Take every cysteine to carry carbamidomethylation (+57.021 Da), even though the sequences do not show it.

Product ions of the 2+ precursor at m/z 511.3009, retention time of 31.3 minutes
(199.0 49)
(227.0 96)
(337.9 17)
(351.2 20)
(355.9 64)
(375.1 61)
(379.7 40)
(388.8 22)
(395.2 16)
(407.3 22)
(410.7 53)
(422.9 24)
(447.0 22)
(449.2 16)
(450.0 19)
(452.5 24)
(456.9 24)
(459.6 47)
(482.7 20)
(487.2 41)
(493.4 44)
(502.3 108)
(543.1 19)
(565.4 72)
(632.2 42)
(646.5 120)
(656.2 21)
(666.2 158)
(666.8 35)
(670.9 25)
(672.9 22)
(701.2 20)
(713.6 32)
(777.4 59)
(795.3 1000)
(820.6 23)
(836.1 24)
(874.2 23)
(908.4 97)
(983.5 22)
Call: IIETLTGFK - very high, 99%
Mods: none | Formula: C48H80N10O14 | Mass error: +1.7 ppm | Intensity explained: 60% | Backbone bonds with an ion: 4 of 8 | Precursor neutral mass: 1020.587 Da | Stretches of unproven order: T4-T6, G7-K9
Fragment ions:
(199.0 49) "a2"
(227.0 96) "b2"
(337.9 17) "n/a"
(351.2 20) "y3"
(355.9 64) "n/a"
(375.1 61) "n/a"
(379.7 40) "n/a"
(388.8 22) "n/a"
(395.2 16) "n/a"
(407.3 22) "n/a"
(410.7 53) "n/a"
(422.9 24) "n/a"
(447.0 22) "n/a"
(449.2 16) "n/a"
(450.0 19) "n/a"
(452.5 24) "n/a"
(456.9 24) "n/a"
(459.6 47) "n/a"
(482.7 20) "n/a"
(487.2 41) "n/a"
(493.4 44) "n/a"
(502.3 108) "parent-18^2"
(543.1 19) "n/a"
(565.4 72) "n/a"
(632.2 42) "n/a"
(646.5 120) "n/a"
(656.2 21) "n/a"
(666.2 158) "y6"
(666.8 35) "n/a"
(670.9 25) "n/a"
(672.9 22) "n/a"
(701.2 20) "n/a"
(713.6 32) "n/a"
(777.4 59) "y7-18"
(795.3 1000) "y7"
(820.6 23) "n/a"
(836.1 24) "n/a"
(874.2 23) "n/a"
(908.4 97) "y8"
(983.5 22) "n/a"

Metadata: The sample was obtained from Trichococcus patagoniensis. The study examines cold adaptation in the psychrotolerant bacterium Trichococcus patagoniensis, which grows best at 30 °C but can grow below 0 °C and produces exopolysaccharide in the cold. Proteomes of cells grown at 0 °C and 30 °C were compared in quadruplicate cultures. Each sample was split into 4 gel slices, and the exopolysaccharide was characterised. Recorded for this sample: strain: DSM 18806T; material: cells; treatment: growth at 30 °C; extract: French press lysate, in-gel tryptic digest; fraction: gel slice b. Cleaved with trypsin. Instrument: LTQ Orbitrap; fragmentation: CID. Fragment m/z values are accurate only to about 0.5.